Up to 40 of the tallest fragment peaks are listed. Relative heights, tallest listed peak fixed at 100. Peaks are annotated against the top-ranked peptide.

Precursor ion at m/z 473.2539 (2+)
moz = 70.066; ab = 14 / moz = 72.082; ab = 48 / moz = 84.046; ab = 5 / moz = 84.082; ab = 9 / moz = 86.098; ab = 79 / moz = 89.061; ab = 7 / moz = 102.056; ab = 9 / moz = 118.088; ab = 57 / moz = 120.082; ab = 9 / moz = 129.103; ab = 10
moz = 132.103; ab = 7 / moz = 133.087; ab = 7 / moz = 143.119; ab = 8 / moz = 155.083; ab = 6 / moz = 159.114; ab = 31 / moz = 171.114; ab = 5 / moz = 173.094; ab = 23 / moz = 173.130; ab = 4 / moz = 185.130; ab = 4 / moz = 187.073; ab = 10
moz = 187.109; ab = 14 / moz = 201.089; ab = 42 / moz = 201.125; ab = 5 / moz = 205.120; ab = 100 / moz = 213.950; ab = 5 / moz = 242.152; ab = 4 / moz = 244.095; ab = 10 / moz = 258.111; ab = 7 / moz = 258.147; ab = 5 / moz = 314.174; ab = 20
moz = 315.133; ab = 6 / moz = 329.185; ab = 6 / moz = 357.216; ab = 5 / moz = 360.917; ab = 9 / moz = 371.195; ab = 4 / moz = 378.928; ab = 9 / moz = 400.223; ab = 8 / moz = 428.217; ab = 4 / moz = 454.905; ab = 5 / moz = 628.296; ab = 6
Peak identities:
m/z 118.088: y1 +V
m/z 205.120: y2 +S
m/z 201.089: b2 +AE
m/z 314.174: b3 +L
m/z 628.296: b7
m/z 187.109: y2-H2O
m/z 357.216: y4-H2O
m/z 173.094: a2
m/z 143.119: int(GI-CO)
m/z 171.114: int(GI)
m/z 173.130: int(IS-CO)
m/z 185.130: int(LA)
m/z 187.073: int(GE)
m/z 201.125: int(IS)
m/z 242.152: int(LAG)
m/z 244.095: int(GEG)
m/z 258.111: int(AGE)
m/z 258.147: int(GIS)
m/z 315.133: int(AGEG)
m/z 371.195: int(ELAG)
m/z 72.082: Imm-V
m/z 84.046: Imm-E-H2O
m/z 86.098: Imm-L/I
m/z 102.056: Imm-E
Best match: AELAGEGISV
ID confidence: fairly high
Close rivals: EAINEAISV (very low)
Different peptides fit this precursor.
PTMs: none
Theoretical neutral mass: 944.4815 Da
Matched intensity: 77%
Source protein: Phosducin-like protein (PDCL, Q13371)
Position in protein: 46-55
Measured neutral mass: 944.493 Da
Order taken from the database: A1-E2, A4-G7

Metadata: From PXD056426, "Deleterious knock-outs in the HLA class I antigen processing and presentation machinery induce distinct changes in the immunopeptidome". The sample was sourced from Homo sapiens. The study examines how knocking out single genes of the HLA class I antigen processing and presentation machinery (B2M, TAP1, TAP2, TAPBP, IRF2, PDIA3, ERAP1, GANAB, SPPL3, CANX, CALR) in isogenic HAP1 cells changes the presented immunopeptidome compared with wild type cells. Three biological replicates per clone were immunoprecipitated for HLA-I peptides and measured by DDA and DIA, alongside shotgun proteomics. Conditions of this sample: strain: HAP1; material: cultured cells; extract: HLA class I immunopeptides (W6/32 immunoprecipitation). No protease step here; the peptides were measured undigested. Fragment spectra were generated by HCD and measured on Q Exactive HF.